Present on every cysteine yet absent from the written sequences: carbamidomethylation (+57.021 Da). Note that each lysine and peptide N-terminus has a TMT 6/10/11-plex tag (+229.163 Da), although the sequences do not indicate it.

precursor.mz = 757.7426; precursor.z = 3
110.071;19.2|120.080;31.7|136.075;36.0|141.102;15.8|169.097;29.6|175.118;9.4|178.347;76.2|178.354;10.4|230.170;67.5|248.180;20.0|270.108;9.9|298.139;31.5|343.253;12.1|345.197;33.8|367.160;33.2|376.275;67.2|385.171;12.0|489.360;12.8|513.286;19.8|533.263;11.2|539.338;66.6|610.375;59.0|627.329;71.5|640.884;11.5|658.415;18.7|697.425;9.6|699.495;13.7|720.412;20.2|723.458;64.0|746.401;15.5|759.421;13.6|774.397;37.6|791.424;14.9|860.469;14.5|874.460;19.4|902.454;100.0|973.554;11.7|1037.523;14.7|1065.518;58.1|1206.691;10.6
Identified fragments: {"376.275": "y1 +K", "539.338": "y2 +Y", "610.375": "y3 +A", "723.458": "y4 +L", "1206.691": "y9", "345.197": "b1 +D", "513.286": "b3 +PA", "627.329": "b4 +N", "774.397": "b5 +F", "902.454": "b6 +Q", "1065.518": "b7 +Y", "746.401": "a5", "874.460": "a6", "1037.523": "a7", "141.102": "internal-PA-CO", "169.097": "internal-PA", "298.139": "internal-PAE", "385.171": "internal-PAES", "120.080": "imm F", "136.075": "imm Y", "230.170": "whole tag"}
Top hit: DPANFQYPAESVLAYK (confidence 90%)
Modified residues: only the fixed ones
Chemical formula: C100[13C]8H161N21[15N]2O30
Calculated monoisotopic mass: 2270.1989 Da
Mass error: +3.1 ppm
Bond coverage: 10 of 15
From protein: NAD(P)H dehydrogenase [quinone] 1 (NQO1, P15559)
Species: Homo sapiens
Residues whose order the peaks leave open: P2-A3, P8-V12

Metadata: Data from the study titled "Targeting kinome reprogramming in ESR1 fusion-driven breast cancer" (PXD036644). The study covers Homo sapiens and Mus musculus. Conditions of this sample: material: patient-derived xenograft tumor; clinical group: ER-positive breast cancer; fraction: 05. The protease used was trypsin. These are HCD spectra acquired on LTQ Orbitrap.